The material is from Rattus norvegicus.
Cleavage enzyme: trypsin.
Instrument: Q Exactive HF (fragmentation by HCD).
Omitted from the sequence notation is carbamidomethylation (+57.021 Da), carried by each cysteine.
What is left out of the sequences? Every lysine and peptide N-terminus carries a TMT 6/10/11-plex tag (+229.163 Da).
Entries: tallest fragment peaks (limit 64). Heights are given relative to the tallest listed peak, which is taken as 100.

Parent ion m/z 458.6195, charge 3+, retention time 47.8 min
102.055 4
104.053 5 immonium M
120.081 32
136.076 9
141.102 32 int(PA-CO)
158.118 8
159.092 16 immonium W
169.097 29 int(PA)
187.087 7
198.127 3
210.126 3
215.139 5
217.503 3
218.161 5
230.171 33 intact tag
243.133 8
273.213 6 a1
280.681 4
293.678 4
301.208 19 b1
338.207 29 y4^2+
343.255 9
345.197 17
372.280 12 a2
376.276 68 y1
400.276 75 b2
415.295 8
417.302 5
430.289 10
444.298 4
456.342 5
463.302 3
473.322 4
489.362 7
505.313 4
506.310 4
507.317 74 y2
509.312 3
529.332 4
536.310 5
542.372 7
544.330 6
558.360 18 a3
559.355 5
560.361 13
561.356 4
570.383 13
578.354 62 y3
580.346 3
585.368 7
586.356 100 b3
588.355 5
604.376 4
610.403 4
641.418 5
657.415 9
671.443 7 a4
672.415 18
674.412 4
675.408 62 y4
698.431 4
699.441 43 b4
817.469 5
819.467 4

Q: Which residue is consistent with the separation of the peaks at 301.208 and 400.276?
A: It works out to 99.068, which fits valine (V) (residue mass 99.068).

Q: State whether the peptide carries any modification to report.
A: No, none to report.

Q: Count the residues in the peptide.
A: Number of residues: 8.

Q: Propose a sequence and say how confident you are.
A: AVWLPAMK
Certainty: 99%

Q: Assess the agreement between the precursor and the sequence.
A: Theoretical m/z = 458.6175, thus error = +4.4 ppm.

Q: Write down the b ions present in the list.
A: b1, b2, b3 and b4.